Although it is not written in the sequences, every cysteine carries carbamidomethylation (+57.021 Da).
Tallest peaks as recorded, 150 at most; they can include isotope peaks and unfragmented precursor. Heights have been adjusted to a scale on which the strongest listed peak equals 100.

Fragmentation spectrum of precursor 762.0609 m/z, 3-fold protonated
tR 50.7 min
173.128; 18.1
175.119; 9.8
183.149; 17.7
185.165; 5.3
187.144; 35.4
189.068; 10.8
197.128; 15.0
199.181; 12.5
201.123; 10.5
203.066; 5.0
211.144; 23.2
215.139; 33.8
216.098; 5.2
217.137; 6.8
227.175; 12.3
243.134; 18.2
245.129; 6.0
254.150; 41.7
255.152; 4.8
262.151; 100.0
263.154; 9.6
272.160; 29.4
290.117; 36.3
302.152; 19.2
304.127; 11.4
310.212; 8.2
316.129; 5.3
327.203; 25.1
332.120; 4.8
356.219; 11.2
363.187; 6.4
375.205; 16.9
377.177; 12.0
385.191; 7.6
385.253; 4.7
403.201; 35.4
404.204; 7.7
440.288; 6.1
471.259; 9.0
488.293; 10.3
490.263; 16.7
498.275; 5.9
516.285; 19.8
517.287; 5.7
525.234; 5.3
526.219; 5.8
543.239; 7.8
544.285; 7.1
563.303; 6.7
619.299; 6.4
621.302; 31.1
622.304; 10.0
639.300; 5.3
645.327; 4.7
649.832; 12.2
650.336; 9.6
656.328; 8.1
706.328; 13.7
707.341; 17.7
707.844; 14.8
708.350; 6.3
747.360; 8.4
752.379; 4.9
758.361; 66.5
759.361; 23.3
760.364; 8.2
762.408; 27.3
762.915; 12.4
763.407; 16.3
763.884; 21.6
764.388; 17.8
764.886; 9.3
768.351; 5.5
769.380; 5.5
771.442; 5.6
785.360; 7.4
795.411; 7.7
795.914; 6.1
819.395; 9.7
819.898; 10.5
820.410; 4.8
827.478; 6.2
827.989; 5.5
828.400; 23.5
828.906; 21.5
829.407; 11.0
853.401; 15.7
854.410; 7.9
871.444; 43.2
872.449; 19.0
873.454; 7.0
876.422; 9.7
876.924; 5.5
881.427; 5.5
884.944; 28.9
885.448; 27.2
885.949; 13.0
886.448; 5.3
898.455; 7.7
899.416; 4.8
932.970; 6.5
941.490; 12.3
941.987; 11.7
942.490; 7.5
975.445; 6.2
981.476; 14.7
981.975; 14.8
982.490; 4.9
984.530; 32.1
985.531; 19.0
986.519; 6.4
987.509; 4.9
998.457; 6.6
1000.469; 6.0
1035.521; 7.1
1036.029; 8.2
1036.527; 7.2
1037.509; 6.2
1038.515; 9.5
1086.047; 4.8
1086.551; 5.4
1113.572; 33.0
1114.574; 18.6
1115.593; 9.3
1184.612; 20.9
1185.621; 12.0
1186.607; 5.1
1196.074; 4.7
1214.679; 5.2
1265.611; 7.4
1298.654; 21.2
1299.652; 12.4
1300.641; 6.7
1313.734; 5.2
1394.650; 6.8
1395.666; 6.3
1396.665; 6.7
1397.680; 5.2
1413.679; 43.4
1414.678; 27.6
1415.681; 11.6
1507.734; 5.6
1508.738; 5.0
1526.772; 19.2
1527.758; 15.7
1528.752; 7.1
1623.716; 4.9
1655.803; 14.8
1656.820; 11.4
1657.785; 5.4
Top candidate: ITGMLLEIDNAELLHMLDSR 0.99
Elemental formula: C98H166N26O32S2 | Precursor error: +0.3 ppm | Cleavages seen: 19 of 19 | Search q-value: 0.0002 | Observed mass: 2283.161 Da | Order not shown by the fragments: none
Peaks accounted for: y1 = 175.119; y2 = 262.151; y3 = 377.177; y4 = 490.263; y5 = 621.302; y6 = 758.361; y7 = 871.444; y8 = 984.530; y9 = 1113.572; y10 = 1184.612; y11 = 1298.654; y11²⁺ = 649.832; y12 = 1413.679; y12²⁺ = 707.341; y13 = 1526.772; y13²⁺ = 763.884; y14 = 1655.803; y14²⁺ = 828.400; y15²⁺ = 884.944; y16²⁺ = 941.490; y18²⁺ = 1035.521; y19²⁺ = 1086.047; b2 = 215.139; b3 = 272.160; b4 = 403.201; b5 = 516.285; b9 = 986.519; y5-H2O²⁺ = 302.152; y14-H2O²⁺ = 819.395; y16-NH3²⁺ = 932.970; b2-H2O = 197.128; b3-H2O = 254.150; b4-H2O = 385.191; b5-H2O = 498.275; a2 = 187.144; a4 = 375.205; a5 = 488.293; internal-GM = 189.068; internal-LL-CO = 199.181; internal-DS = 203.066; internal-ML-CO = 217.137; internal-LL = 227.175; internal-LE = 243.134; internal-ML = 245.129; internal-TGM = 290.117; internal-LLE = 356.219; b3-H2O+i = 255.152; y2+i = 263.154; b4+i = 404.204; b5+i = 517.287; y5+i = 622.304; y11²⁺+i = 650.336; y12²⁺+i = 707.844; y12²⁺+2i = 708.350; y6+i = 759.361; y6+2i = 760.364; y13²⁺+i = 764.388; y13²⁺+2i = 764.886; y14-H2O²⁺+i = 819.898; y14²⁺+i = 828.906; y14²⁺+2i = 829.407; y7+i = 872.449; y7+2i = 873.454; y15²⁺+i = 885.448; y15²⁺+2i = 885.949; y15²⁺+3i = 886.448; y16²⁺+i = 941.987; y16²⁺+2i = 942.490; y8+i = 985.531; y18²⁺+i = 1036.029; y18²⁺+2i = 1036.527; y19²⁺+i = 1086.551; y9+i = 1114.574; y10+i = 1185.621; y11+i = 1299.652; y12+i = 1414.678; y12+2i = 1415.681; y14+i = 1656.820

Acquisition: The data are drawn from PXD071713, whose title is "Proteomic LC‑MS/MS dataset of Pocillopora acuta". This sample is of Pocillopora acuta origin. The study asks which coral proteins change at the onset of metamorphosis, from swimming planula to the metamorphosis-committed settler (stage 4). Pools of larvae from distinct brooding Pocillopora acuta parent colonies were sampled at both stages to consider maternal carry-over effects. The sample: material: whole larvae (pool of 10); time: stage 4 settler. The peptides come from proteins digested with trypsin. Mass spectrometer: Q Exactive HF. Fragmentation method: HCD.